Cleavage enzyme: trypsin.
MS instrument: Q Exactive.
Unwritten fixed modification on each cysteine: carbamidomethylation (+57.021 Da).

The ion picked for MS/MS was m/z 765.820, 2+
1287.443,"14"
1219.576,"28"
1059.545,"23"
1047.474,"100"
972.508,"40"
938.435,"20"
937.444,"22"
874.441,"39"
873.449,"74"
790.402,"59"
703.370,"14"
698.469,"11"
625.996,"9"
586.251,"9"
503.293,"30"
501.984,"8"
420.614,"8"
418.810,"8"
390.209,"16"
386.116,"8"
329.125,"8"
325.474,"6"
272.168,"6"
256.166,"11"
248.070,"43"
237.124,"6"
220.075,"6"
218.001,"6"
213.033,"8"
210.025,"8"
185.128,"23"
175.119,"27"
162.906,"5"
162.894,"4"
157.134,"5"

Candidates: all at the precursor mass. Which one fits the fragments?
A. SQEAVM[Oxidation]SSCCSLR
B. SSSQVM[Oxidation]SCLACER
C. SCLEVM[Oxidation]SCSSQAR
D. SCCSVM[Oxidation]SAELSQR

Final answer: D, SCCSVM[Oxidation]SAELSQR.

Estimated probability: 0.99
Labelled peaks: y1 at 175.119 | a2 at 220.075 | b2 at 248.070 | y3 at 390.209 | y4 at 503.293 | y6 at 703.370 | y7 at 790.402 | y8 at 937.444 | y9-CH4SO at 972.508 | y10-CH4SO at 1059.545 | y11-CH4SO at 1219.576